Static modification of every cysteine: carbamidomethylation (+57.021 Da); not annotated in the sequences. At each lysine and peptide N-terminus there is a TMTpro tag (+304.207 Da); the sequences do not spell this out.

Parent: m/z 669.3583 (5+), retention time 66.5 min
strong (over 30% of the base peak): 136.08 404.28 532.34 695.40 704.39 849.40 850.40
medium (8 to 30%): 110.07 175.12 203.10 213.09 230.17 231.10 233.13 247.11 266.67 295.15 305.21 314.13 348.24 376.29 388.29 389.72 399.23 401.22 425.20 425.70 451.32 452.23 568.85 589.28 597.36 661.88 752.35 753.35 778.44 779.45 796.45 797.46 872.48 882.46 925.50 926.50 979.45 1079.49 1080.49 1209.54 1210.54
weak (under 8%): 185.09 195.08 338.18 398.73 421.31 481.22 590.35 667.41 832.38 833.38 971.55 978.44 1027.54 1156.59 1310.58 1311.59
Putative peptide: SKGPSAGEQEPDKESGASVDEVAR
Chance of being right: 90%
PTMs: only the fixed ones
Elemental formula: C122[13C]21H235N33[15N]6O51
Precursor error: +0.9 ppm
Order taken from the database: S1-A6, Q9-E10, P11-S15, G16-A23
Peak labels:
y(1)	175.12
y(9)^2+	452.23
b(8)^2+	661.88
y(14)^2+	882.46
intact tag	305.21
b(6)^2+	568.85
b(7)^2+	597.36
Apparently also in the isolation window: VQYTETEPYHNYR [z=3] - y(2) 338.18, b(2) 532.34, y(4) 589.28, b(3) 695.40, y(5) 752.35, b(4) 796.45, y(6) 849.40, b(5) 925.50, y(7) 978.44, y(8) 1079.49

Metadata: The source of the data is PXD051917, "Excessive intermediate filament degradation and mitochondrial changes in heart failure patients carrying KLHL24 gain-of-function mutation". Taxon: Homo sapiens. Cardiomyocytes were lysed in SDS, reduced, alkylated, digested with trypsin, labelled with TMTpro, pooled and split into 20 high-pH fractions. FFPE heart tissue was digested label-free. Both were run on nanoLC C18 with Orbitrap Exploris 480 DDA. Digestion enzyme: trypsin. Acquisition: HCD on Orbitrap Exploris 480.